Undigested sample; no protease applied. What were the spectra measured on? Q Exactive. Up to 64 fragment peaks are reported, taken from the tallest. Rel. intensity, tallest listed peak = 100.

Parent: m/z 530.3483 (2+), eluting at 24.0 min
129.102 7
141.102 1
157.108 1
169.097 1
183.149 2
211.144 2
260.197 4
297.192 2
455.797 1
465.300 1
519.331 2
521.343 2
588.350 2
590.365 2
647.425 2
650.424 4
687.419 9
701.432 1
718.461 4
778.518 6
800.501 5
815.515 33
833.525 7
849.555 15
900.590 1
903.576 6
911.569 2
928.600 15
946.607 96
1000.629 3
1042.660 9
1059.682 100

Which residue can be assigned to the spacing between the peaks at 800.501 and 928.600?
A gap of 128.099 fits lysine (K), residue mass 128.095.

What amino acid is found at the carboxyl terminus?
Leucine or isoleucine (L/I)

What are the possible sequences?
IPAKKYVKL
Estimated probability: 99%

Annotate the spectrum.
141.10 internal PA-CO, 169.10 internal PA, 183.15 a2, 211.14 b2, 260.20 y2, 297.19 internal PAK, 455.80 b8-H2O++, 519.33 internal KKYV, 521.34 p-H2O++, 588.35 internal PAKKY, 650.42 y5, 687.42 internal PAKKYV, 701.43 b6, 778.52 y6, 800.50 b7, 849.56 y7, 911.57 b8-NH3, 928.60 b8, 946.61 y8

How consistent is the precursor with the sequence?
Calc. m/z 530.3499, error -3.0 ppm.

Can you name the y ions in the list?
y2, y5, y6, y7 and y8.